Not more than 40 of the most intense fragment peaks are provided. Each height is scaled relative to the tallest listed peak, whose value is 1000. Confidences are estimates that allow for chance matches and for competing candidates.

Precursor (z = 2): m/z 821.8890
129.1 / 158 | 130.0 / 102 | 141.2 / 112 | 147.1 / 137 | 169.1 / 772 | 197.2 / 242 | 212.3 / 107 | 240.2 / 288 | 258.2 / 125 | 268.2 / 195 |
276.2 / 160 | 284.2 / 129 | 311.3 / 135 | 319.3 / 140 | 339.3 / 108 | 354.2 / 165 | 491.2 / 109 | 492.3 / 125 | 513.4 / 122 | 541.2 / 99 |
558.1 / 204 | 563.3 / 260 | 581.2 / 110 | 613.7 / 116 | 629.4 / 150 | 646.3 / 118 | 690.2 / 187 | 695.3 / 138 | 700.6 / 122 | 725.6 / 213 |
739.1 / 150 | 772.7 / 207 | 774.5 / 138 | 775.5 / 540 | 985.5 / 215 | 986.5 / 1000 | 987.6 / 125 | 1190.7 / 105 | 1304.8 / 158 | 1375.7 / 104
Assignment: VPAANGFPNPDASQ(+0.98)EK - 80%; VPAANGFPN(+0.98)PDASQEK - 10%
The site of the modification is ambiguous.
Source protein: Late sexual development protein (FOXG_13854, A0A0J9VWV5)
Protein's organism: Fusarium oxysporum
Measured neutral mass: 1641.763 Da
Peak annotations for the first candidate:
y1 +K 147.1
y2 +E 276.2
y5 +ASQ(+0.98) 563.3
y7 +PD 775.5
y9 +PN 986.5
y11 +GF 1190.7
y12 +N 1304.8
y13 +A 1375.7
y15^2+ +PA 772.7
b2 +VP 197.2
b3 +A 268.2
b4 +A 339.3
y1-H2O 129.1
y2-H2O 258.2
a2 169.1
a3 240.2
a4 311.3
a7 629.4
y4 or b6-H2O 492.3
y9 isotope 987.6

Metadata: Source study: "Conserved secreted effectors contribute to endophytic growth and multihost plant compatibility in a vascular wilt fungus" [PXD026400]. The sample comes from Fusarium oxysporum f. sp. lycopersici 4287. Sample details: strain: 4287; extract: secreted proteins, 3 kDa cutoff concentrate, in-gel trypsin digest. Proteins were proteolysed with trypsin. The data come from LTQ Orbitrap Elite. Fragment tolerance: 0.5 m/z.